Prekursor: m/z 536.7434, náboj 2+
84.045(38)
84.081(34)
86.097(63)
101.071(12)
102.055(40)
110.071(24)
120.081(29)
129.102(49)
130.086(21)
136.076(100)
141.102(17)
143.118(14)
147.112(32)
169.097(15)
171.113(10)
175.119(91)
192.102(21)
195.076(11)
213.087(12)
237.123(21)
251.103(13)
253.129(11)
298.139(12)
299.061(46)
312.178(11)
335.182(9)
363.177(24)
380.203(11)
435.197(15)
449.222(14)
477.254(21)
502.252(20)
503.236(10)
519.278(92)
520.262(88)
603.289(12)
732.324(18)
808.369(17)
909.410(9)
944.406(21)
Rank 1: YTNEVC(+45.99)AVK
Probability correct: 0.90
PTMs: methylthio (MMTS) blocking on C6
Elemental formula: C45H73N11O15S2
Precursor error: -0.6 ppm
Intensity explained: 32%
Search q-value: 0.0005
From protein: Serine/threonine protein kinase KIN1 (KIN1, P13185)
Residues: 141-149
Taxon: Saccharomyces cerevisiae
Order not fixed by the main ion series: N3-V8
Fragment matches:
mz,ion
147.112,y1
808.369,y7
909.410,y8
129.102,y1-H2O
130.086,y1-NH3
237.123,a2
84.045,immonium E-H2O
84.081,immonium K-NH3
102.055,immonium E
136.076,immonium Y

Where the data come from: Organism of origin: Saccharomyces cerevisiae. Conditions of this sample: material: whole cell lysate, affinity pulldown eluate; medium: YPD; time: mid-exponential phase. Digestion enzyme: trypsin. Recorded on Q Exactive.